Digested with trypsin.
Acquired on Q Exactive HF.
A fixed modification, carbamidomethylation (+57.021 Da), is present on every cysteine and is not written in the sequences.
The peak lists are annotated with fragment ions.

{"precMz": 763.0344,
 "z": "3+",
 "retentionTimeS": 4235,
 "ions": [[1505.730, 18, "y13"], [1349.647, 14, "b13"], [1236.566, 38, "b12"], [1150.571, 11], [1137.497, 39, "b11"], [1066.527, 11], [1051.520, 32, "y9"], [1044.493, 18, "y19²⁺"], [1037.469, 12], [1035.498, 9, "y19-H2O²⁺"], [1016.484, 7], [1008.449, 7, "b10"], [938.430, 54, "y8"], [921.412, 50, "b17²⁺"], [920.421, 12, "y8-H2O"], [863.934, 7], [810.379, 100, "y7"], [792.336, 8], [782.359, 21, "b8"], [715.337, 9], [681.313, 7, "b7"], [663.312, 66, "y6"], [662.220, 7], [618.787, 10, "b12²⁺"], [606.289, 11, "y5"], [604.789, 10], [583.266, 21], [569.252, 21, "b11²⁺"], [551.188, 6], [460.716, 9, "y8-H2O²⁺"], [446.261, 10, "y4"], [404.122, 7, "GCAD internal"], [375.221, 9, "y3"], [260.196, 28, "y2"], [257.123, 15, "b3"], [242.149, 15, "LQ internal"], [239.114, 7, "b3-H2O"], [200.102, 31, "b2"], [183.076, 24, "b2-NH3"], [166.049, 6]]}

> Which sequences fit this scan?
{"AQGMGVHTPEEVLQFGCADLK": "very high, 99%"}

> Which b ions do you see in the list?
b2, b3, b7, b8, b10, b11, b12, b13 and b17.

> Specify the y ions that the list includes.
y2, y3, y4, y5, y6, y7, y8, y9, y13 and y19.

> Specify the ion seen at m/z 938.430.
You are looking at y8 at m/z 938.430, which corresponds to the last 8 residues (QFGCADLK), charge 1+.